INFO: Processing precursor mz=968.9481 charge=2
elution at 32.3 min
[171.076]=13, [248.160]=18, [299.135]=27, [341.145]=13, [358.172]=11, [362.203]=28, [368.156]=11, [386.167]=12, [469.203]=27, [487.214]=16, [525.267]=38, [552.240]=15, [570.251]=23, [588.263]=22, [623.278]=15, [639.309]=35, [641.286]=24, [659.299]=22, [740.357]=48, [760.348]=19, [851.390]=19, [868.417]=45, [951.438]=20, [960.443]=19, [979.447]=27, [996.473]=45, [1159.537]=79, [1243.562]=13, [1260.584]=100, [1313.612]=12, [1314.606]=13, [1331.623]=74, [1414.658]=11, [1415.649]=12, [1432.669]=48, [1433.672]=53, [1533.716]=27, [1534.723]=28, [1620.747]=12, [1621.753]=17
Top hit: AGTSSTTATYQQTNYNTK
Match confidence: high
Calculated mass: 1935.8810 Da | Precursor mass error: +0.3 ppm | Intensity explained: 84% | Backbone bonds with an ion: 13 of 17 | Neutral mass: 1935.882 Da
Marked peaks:
| m/z | ion |
|---|---|
| 248.16 | y2 |
| 362.20 | y3 |
| 525.27 | y4 |
| 639.31 | y5 |
| 740.36 | y6 |
| 868.42 | y7 |
| 996.47 | y8 |
| 1159.54 | y9 |
| 1260.58 | y10 |
| 1331.62 | y11 |
| 1432.67 | y12 |
| 1533.72 | y13 |
| 1620.75 | y14 |
| 851.39 | y7-NH3 |
| 979.45 | y8-NH3 |
| 1243.56 | y10-NH3 |
| 1313.61 | y11-H2O |
| 1314.61 | y11-NH3 |
| 1414.66 | y12-H2O |
| 1415.65 | y12-NH3 |
| 299.14 | b4-H2O |
| 386.17 | b5-H2O |
| 487.21 | b6-H2O |
| 588.26 | b7-H2O |
| 659.30 | b8-H2O |
| 760.35 | b9-H2O |
| 358.17 | internal QQT |
| 1433.67 | y12 isotope |
| 1534.72 | y13 isotope |
| 1621.75 | y14 isotope |

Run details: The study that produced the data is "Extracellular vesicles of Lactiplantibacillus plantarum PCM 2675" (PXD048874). Recorded for this sample: organism: Lactiplantibacillus plantarum; strain: PCM 2675; material: extracellular vesicles; medium: MRS agar. For digestion, trypsin was used. Instrument used: Q Exactive HF.